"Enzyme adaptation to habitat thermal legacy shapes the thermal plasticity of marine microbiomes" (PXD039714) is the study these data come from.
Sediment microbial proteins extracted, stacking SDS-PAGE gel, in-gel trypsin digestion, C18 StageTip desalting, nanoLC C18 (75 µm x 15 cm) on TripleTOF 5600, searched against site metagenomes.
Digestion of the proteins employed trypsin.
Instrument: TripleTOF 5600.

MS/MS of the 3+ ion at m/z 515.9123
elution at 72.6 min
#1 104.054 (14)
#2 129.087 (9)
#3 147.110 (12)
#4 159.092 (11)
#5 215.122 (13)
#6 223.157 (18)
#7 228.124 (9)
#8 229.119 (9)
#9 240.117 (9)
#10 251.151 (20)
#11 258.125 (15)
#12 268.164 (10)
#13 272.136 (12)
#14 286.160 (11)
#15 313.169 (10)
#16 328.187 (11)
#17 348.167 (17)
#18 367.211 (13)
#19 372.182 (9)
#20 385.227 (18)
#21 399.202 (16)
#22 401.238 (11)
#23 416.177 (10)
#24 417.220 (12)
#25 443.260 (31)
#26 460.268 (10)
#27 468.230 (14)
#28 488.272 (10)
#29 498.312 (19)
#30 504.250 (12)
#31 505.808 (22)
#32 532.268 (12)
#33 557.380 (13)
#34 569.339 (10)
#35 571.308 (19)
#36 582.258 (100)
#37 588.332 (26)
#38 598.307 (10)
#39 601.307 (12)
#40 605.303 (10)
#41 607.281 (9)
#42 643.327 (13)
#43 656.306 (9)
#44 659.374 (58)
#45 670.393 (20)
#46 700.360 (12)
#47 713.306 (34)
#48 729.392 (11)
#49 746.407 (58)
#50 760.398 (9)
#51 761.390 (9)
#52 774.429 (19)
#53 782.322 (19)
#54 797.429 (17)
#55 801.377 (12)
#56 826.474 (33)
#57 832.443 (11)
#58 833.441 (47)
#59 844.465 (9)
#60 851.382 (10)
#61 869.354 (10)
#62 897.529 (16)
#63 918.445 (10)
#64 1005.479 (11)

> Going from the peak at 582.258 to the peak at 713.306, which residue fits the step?
The gap comes to 131.048. The residue that fits is methionine (M), residue mass 131.040.

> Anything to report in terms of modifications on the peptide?
No, none to report.

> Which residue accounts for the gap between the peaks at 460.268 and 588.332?
Delta = 128.064; match: glutamine (Q) (residue mass 128.059).

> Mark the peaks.
Imm-M (104.054); a2 (223.157); internal-ID (229.119); b2 (251.151); y5-NH3(2+) (286.160); b3-H2O (348.167); internal-SAQE (416.177); y8(2+) (417.220); y4 (460.268); y5-NH3 (571.308); b5 (582.258); y5 (588.332); y6 (659.374); b6 (713.306); y7-NH3 (729.392); y7 (746.407); b7-H2O (782.322); y8 (833.441); b8-H2O (869.354)

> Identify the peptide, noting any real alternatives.
HIDTDMSSAQEIAK (highly likely, 85%); else HIDTDMSSAQELAK (less likely, 15%)

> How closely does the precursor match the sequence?
That is an error of +0.6 ppm, since the calculated m/z is 515.9120.

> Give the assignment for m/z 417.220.
The m/z 417.220 peak is y8(2+), meaning the last 8 residues (SSAQEIAK), charge 2+.